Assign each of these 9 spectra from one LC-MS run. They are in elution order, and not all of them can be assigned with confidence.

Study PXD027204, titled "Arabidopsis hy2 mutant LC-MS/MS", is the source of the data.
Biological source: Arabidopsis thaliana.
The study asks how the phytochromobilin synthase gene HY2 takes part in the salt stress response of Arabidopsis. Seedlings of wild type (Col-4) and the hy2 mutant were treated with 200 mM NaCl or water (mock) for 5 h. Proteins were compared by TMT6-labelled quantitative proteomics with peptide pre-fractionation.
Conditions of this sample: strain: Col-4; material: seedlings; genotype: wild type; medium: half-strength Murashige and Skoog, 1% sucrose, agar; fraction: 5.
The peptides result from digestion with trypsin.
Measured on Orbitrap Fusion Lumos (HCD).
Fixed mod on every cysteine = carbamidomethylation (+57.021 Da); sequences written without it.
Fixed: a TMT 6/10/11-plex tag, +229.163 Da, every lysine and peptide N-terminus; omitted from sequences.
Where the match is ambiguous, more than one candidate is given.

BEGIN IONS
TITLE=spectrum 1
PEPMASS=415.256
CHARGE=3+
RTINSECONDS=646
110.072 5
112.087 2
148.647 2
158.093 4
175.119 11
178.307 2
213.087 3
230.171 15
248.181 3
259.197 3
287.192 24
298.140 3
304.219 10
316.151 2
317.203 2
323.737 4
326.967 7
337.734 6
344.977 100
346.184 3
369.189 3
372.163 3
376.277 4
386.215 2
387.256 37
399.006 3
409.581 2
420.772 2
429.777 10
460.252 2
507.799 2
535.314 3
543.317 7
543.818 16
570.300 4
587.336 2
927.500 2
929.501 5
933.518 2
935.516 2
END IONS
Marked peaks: 230.171 = cleaved tag | 175.119 = y(1) | 429.777 = b(4)++ | 337.734 = b(2)++ | 570.300 = y(5) | 158.093 = y(1)-NH3 | 369.189 = y(3)-NH3 | 420.772 = b(4)-H2O++ | 112.087 = imm(R-NH3) | 409.581 = p-NH3+++ | 317.203 = b(1) | 386.215 = y(3)
Potential peptides:
- SKPSPNR | very likely
Cleavages seen: 4 of 6; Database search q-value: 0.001; Protein's organism: Arabidopsis thaliana; Order not shown by the fragments: P3-S4, P5-N6

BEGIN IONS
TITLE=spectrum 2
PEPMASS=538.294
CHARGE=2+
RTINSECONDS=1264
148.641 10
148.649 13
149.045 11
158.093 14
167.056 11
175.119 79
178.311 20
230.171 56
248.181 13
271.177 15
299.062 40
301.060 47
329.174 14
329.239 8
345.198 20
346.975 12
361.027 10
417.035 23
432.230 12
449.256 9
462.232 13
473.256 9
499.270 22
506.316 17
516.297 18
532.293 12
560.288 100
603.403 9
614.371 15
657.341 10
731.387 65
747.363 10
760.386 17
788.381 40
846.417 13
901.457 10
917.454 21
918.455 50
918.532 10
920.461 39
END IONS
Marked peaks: 560.288 = b(3) | 175.119 = y(1) | 731.387 = y(6) | 230.171 = cleaved tag | 788.381 = b(5) | 499.270 = y(4)-NH3 | 345.198 = b(1) | 516.297 = y(4) | 760.386 = a(5) | 271.177 = y(2)-NH3 | 158.093 = y(1)-NH3 | 532.293 = a(3) | 432.230 = b(2) | 657.341 = b(4) | 901.457 = b(6)
Potential peptides:
- DSQPMLR | near certain
Cleavages seen: 6 of 6; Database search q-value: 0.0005; Order not shown by the fragments: none

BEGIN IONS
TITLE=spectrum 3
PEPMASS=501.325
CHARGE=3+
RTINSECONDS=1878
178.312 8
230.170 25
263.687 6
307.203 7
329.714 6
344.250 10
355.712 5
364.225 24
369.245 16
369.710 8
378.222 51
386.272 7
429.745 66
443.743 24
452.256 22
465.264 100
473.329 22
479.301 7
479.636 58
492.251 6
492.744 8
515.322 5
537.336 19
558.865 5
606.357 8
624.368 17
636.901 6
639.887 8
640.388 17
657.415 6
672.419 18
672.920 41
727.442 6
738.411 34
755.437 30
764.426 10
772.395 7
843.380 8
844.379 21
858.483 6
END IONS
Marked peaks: 230.170 = cleaved tag | 473.329 = y(2) | 515.322 = b(5)++
Potential peptides:
- EALKEPK | toss-up
- ELAEKPK | long shot

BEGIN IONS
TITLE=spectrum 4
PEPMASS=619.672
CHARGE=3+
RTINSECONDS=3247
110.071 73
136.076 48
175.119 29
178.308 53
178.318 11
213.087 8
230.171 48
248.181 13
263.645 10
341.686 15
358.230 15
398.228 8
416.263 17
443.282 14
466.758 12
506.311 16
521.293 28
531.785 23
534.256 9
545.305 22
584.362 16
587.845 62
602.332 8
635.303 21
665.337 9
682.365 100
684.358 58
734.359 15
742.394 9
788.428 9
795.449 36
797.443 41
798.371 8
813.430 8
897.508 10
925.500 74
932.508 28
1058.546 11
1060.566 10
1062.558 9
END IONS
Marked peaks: 682.365 = y(5) | 925.500 = b(5) | 110.071 = imm(H) | 684.358 = b(3) | 230.171 = cleaved tag | 136.076 = imm(Y) | 797.443 = b(4) | 795.449 = y(6) | 175.119 = y(1) | 521.293 = b(2) | 932.508 = y(7) | 531.785 = b(6)++ | 545.305 = y(4) | 416.263 = y(3) | 358.230 = b(1) | 341.686 = y(5)++ | 466.758 = y(7)++ | 1060.566 = y(8) | 897.508 = a(5) | 1062.558 = b(6) | 665.337 = y(5)-NH3 | 398.228 = y(6)++
Potential peptides:
- QYYLQHIHELQR | near certain
Cleavages seen: 10 of 11; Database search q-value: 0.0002; Protein's organism: Arabidopsis thaliana; Order not shown by the fragments: L10-Q11

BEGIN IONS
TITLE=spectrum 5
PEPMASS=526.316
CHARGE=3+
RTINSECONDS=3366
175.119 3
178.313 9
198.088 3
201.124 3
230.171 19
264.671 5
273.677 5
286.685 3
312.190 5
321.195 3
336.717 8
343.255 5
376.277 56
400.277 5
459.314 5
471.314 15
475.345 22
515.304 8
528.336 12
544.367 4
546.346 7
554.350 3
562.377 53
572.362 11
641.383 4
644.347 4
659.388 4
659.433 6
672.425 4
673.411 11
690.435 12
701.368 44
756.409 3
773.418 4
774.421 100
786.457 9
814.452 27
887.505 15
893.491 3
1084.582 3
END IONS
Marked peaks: 774.421 = b(6) | 376.277 = y(1) | 562.377 = y(3) | 475.345 = y(2) | 230.171 = cleaved tag | 887.505 = b(7) | 471.314 = b(3) | 690.435 = y(4) | 572.362 = b(4) | 673.411 = y(4)-NH3 | 336.717 = y(4)-H2O++ | 343.255 = b(1) | 400.277 = b(2) | 659.388 = b(5) | 544.367 = y(3)-H2O | 672.425 = y(4)-H2O | 641.383 = b(5)-H2O | 554.350 = b(4)-H2O | 1084.582 = b(9)-H2O | 756.409 = b(6)-H2O
Potential peptides:
- IGATSDLQSVK | near certain
Cleavages seen: 10 of 10; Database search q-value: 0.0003; Order not shown by the fragments: none

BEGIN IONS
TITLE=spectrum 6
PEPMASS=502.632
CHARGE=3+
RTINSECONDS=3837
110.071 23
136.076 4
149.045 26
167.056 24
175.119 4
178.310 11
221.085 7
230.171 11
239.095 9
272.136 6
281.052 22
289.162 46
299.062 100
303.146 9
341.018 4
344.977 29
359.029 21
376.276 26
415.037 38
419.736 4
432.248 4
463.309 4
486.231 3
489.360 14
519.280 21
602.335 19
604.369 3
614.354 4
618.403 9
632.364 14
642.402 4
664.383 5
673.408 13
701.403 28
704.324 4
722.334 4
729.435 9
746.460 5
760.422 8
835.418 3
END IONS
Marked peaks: 376.276 = y(1) | 519.280 = b(3) | 489.360 = y(2) | 632.364 = b(4) | 230.171 = cleaved tag | 729.435 = y(4)-NH3 | 618.403 = y(3) | 760.422 = b(5) | 746.460 = y(4) | 432.248 = b(2) | 614.354 = b(4)-H2O | 604.369 = a(4)
Potential peptides:
- MASLQQEIK | near certain
Cleavages seen: 7 of 8; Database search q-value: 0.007; Order not shown by the fragments: M1-A2

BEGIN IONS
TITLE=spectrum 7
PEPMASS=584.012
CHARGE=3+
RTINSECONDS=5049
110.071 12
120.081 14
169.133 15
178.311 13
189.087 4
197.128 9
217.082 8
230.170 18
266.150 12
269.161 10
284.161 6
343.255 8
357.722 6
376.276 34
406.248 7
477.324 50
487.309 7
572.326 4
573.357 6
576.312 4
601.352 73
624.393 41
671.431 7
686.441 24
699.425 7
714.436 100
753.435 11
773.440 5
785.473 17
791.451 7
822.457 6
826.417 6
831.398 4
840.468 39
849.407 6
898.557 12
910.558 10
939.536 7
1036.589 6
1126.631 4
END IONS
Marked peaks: 714.436 = b(5) | 601.352 = b(4) | 477.324 = y(2) | 624.393 = y(3) | 840.468 = y(5) | 376.276 = y(1) | 686.441 = a(5) | 230.170 = cleaved tag | 169.133 = internal PV-CO | 120.081 = imm(F) | 266.150 = internal PVS-H2O | 753.435 = y(4) | 910.558 = b(7) | 197.128 = internal PV | 343.255 = b(1) | 217.082 = internal SE | 939.536 = y(6) | 487.309 = b(3) | 822.457 = y(5)-H2O | 1036.589 = y(7) | 284.161 = internal PVS | 573.357 = a(4) | 189.087 = internal SE-CO | 1126.631 = b(9)
Potential peptides:
- LSGNLPVSEFTK | near certain
Cleavages seen: 10 of 11; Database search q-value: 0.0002; Order not shown by the fragments: S2-G3

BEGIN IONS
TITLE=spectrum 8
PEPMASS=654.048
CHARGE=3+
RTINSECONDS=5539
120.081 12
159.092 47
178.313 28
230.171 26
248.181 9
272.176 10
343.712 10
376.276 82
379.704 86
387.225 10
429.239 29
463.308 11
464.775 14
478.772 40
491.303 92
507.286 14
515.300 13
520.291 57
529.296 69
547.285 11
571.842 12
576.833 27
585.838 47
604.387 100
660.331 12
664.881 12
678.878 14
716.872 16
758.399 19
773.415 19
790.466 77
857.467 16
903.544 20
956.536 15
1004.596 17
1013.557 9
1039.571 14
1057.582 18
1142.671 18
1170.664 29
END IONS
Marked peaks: 604.387 = y(3) | 491.303 = y(2) | 379.704 = b(4)++ | 376.276 = y(1) | 790.466 = y(4) | 529.296 = b(7)++ | 520.291 = b(7)-H2O++ | 585.838 = b(8)++ | 159.092 = imm(W) | 478.772 = b(6)++ | 429.239 = b(5)++ | 1170.664 = b(8) | 576.833 = b(8)-H2O++ | 230.171 = cleaved tag | 903.544 = y(5) | 758.399 = b(4) | 1142.671 = a(8) | 1057.582 = b(7) | 1004.596 = y(6) | 857.467 = b(5) | 956.536 = b(6) | 678.878 = b(9)++ | 1039.571 = b(7)-H2O | 387.225 = y(4)-NH3++
Potential peptides:
- REQDVVTLWLDK | near certain
Cleavages seen: 8 of 11; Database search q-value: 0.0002; Order not shown by the fragments: R1-D4

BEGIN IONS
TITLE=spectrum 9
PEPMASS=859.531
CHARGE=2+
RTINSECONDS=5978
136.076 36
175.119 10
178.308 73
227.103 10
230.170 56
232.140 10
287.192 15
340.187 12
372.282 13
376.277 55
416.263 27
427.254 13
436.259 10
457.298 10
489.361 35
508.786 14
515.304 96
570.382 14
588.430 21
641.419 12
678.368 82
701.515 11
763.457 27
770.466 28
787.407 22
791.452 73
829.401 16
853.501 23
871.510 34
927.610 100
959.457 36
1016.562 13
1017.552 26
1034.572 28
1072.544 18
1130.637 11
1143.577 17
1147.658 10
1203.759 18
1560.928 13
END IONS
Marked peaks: 927.610 = y(6) | 515.304 = b(3) | 678.368 = b(4) | 791.452 = b(5) | 230.170 = cleaved tag | 376.277 = y(1) | 136.076 = imm(Y) | 489.361 = y(2) | 763.457 = a(5) | 1017.552 = b(7) | 588.430 = y(3) | 1203.759 = y(8) | 287.192 = b(1) | 372.282 = a(2) | 340.187 = internal IPE | 1130.637 = b(8) | 701.515 = y(4) | 227.103 = internal PE
Potential peptides:
- GLDYIPEIVLK | near certain
Cleavages seen: 8 of 10; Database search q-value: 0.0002; Order not shown by the fragments: L2-D3, P6-E7
Probable second peptide in the scan: VQLAETYLSQAALGDANADAIGR (3+, m/z 859.46): 175.119 = y(1) | 232.140 = y(2) | 416.263 = y(4) | 457.298 = b(2) | 570.382 = b(3) | 641.419 = b(4) | 770.466 = b(5) | 787.407 = y(8) | 871.510 = b(6) | 959.457 = y(10) | 1034.572 = b(7) | 1072.544 = y(11) | 1143.577 = y(12) | 1147.658 = b(8)